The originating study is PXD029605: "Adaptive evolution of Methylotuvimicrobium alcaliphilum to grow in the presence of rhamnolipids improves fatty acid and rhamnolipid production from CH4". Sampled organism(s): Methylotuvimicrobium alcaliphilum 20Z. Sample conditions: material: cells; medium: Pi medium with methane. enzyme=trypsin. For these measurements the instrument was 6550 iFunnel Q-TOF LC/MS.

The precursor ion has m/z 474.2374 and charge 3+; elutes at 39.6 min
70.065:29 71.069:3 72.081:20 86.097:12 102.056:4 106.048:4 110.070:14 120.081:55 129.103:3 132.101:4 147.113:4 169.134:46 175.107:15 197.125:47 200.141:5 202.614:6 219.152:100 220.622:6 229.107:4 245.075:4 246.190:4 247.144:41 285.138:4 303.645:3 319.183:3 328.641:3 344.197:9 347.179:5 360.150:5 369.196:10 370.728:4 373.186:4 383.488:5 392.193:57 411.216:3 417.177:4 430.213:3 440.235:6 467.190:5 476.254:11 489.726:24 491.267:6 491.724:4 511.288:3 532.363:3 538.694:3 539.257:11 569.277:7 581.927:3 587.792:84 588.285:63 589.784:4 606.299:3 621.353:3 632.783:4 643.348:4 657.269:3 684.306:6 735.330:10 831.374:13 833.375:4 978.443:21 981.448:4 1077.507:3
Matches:
  FVPVFFDEAGHR - 99%
PTMs: none
Molecular formula: C68H93N17O17
Matched intensity: 63%
Cleavages seen: 8 of 11
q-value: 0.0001
Precursor neutral mass: 1419.690 Da
Residues the ladder does not order: F1-V2, G10-R12
Marked peaks:
P immonium	70.065
P immonium isotope	71.069
V immonium	72.081
E immonium	102.056
H immonium	110.070
F immonium	120.081
a2	219.152
y4++	220.622
internal DE	245.075
b2	247.144
y5++	285.138
b3	344.197
y3	369.196
y10+++	392.193
y4	440.235
y8++	489.726
internal PVFF	491.267
y9++	539.257
y5	569.277
y10++	587.792
y6	684.306
internal PVFFDE	735.330
y7	831.374
y8	978.443
y9	1077.507